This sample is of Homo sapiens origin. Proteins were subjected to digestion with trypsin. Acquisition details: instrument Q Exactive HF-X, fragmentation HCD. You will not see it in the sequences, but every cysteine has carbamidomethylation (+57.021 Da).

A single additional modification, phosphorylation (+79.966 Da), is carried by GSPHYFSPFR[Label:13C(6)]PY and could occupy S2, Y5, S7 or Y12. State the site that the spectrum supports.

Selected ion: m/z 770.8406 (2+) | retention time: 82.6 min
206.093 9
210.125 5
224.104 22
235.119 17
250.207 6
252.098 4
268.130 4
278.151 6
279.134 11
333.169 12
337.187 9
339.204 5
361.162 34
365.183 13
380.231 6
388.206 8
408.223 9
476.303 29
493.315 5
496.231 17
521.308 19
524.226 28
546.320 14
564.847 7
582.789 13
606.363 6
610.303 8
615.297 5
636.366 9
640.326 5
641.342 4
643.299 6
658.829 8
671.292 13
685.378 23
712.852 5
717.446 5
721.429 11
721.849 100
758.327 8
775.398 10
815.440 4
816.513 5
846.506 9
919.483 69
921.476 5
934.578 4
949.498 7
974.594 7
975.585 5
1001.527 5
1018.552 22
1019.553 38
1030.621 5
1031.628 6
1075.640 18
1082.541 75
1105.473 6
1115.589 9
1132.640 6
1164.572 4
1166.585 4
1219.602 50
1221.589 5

The modification must be on S2, not on Y5, to fit y10²⁺ at 658.829, y8 at 1082.541 and y9 at 1219.602. Placement on S2 fits y7 at 919.483, y8 at 1082.541 and y9 at 1219.602; placement on S7 does not. y7 at 919.483, y8 at 1082.541 and y9 at 1219.602 can be matched with the modification on S2, but not with it on Y12. It is on S2, making the peptide GS[Phospho]PHYFSPFR[Label:13C(6)]PY.

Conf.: 99%
Fragment assignments: 224.104 is b3-H3PO4, 235.119 is PH internal, 279.134 is y2, 361.162 is b4-H3PO4, 524.226 is b5-H3PO4, 582.789 is b10-H3PO4²⁺, 610.303 is y9²⁺, 658.829 is y10²⁺, 671.292 is b6-H3PO4, 685.378 is y5, 721.849 is precursor-H3PO4²⁺, 758.327 is b7-H3PO4, 919.483 is y7, 1082.541 is y8, 1164.572 is b10-H3PO4, 1219.602 is y9